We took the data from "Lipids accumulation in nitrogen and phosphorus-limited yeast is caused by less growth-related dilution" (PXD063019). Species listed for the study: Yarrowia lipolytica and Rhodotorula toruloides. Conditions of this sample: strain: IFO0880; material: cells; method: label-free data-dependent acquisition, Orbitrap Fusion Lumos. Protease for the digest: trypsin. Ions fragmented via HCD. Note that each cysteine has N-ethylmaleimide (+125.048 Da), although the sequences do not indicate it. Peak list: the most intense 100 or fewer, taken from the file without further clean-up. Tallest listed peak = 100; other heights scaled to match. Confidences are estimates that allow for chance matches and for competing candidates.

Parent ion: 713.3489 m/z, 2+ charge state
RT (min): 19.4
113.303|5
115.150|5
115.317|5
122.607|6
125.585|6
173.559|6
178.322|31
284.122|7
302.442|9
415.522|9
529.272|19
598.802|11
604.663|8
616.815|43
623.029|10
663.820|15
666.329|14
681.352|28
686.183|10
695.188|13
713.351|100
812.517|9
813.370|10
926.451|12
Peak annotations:
  529.272 y4
  666.329 y5 +H
  813.370 y6 +M(+15.99)
  926.451 y7 +L
  663.820 y11++
  284.122 b3-NH3
  681.352 precursor-CH4SO++
  713.351 precursor++
Candidates, best first:
1) VNSAQLM(+15.99)HPQER (fairly confident)
Precursor mass error: +0.1 ppm
Backbone bonds with an ion: 5 of 11
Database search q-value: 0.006
Neutral mass: 1424.683 Da
Order taken from the database: N2-Q5, P9-R12